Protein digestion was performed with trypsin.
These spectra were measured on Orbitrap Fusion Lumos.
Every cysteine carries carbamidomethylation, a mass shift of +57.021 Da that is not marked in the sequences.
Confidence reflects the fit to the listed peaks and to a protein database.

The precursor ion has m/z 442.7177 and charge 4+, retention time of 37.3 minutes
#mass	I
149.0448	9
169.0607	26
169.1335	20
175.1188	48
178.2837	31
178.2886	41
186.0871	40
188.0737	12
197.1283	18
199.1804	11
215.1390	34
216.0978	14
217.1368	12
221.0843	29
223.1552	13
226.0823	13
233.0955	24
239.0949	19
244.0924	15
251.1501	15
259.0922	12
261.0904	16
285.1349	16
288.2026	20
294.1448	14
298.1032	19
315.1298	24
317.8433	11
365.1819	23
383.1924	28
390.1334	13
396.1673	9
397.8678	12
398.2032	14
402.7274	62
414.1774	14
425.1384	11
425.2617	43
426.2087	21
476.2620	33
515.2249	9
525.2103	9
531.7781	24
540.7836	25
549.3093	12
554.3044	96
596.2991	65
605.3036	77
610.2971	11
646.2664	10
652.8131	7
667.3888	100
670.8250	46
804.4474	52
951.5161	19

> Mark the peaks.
{"y1": 175.1188, "y2": 288.2026, "y3": 425.2617, "y4": 554.3044, "y5": 667.3888, "y6": 804.4474, "y6 2+": 402.7274, "y7": 951.5161, "y7 2+": 476.2620, "y7 3+": 317.8433, "y8 2+": 540.7836, "y9 2+": 605.3036, "y10 2+": 670.8250, "b2": 186.0871, "b3": 315.1298, "y8-H2O 2+": 531.7781, "y9-H2O 2+": 596.2991, "b2-NH3": 169.0607, "b3-NH3": 298.1032, "int NE-CO": 216.0978, "int HI-CO": 223.1552, "int NE-H2O": 226.0823, "int ME-CO": 233.0955, "int NE": 244.0924, "int HI": 251.1501, "int EE": 259.0922, "int ME": 261.0904, "int FH": 285.1349, "int MEE": 390.1334, "int EFH-H2O": 396.1673, "int EFH": 414.1774}

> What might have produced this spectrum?
ANELMEEFHIEHLR (confident)

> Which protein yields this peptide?
Lipopolysaccharide export system ATP-binding protein LptB (lptB, P0A9V3), residues 118 to 131.

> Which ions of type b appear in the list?
b2 and b3.

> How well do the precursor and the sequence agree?
Calc. m/z 442.7175, error +0.4 ppm.

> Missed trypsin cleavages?
None present.